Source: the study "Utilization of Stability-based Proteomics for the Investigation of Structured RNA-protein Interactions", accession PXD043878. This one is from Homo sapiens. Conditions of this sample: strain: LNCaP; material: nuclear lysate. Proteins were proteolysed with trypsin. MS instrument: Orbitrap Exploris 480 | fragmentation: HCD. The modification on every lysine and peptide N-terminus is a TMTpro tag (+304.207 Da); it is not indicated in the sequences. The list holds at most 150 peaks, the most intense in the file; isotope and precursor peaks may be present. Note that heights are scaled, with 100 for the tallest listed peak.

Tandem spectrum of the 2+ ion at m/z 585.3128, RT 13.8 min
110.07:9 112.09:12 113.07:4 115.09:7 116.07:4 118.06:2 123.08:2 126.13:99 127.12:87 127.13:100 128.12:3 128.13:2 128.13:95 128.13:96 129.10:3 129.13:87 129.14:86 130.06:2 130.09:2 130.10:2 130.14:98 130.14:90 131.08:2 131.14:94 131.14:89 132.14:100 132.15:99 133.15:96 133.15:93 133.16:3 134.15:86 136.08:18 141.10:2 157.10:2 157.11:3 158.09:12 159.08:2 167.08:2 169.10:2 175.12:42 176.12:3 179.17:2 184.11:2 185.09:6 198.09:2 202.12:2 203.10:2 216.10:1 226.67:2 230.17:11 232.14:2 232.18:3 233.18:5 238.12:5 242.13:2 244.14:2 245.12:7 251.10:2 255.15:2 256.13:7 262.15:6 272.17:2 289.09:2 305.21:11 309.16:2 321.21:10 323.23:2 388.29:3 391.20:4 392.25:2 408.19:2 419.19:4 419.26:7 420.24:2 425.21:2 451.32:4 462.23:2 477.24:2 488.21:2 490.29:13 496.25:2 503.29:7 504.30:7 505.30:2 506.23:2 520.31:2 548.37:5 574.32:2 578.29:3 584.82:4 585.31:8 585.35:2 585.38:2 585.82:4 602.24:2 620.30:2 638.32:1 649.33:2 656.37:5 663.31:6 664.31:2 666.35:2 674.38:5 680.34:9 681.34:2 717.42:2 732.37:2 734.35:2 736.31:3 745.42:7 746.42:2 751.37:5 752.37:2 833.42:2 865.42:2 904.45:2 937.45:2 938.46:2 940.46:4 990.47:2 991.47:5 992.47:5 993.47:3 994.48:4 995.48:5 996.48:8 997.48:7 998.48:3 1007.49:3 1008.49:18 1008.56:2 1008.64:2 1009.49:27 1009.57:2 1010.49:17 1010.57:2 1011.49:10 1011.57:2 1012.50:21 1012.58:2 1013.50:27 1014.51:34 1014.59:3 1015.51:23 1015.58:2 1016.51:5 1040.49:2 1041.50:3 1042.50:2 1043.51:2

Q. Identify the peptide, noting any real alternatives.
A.
1. NAPSAYSR - 0.99

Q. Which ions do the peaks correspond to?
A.
112.09  Imm-R-NH3
126.13  reporter
127.12  reporter
127.13  reporter
128.12  reporter
128.13  reporter
128.13  reporter
128.13  reporter
129.13  reporter
129.14  reporter
130.14  reporter
130.14  reporter
131.14  reporter
131.14  reporter
132.14  reporter
132.15  reporter
133.15  reporter
133.15  reporter
133.16  reporter
134.15  reporter
136.08  Imm-Y
157.11  y(1)-H2O
158.09  y(1)-NH3
175.12  y(1)
176.12  y(1) isotope
238.12  internal-APS-H2O
244.14  y(2)-H2O
245.12  y(2)-NH3
256.13  internal-APS
262.15  y(2)
305.21  whole tag
408.19  y(3)-NH3
419.19  internal-PSAY
419.26  b(1)
425.21  y(3)
490.29  b(2)
496.25  y(4)
506.23  internal-PSAYS
656.37  b(4)-H2O
663.31  y(6)-NH3
664.31  y(6)-NH3 isotope
674.38  b(4)
680.34  y(6)
681.34  y(6) isotope
717.42  a(5)
734.35  y(7)-NH3
745.42  b(5)
746.42  b(5) isotope
751.37  y(7)
752.37  y(7) isotope

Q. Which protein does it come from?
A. Engulfment and cell motility protein 3 (ELMO3, Q96BJ8), residues 377 to 384.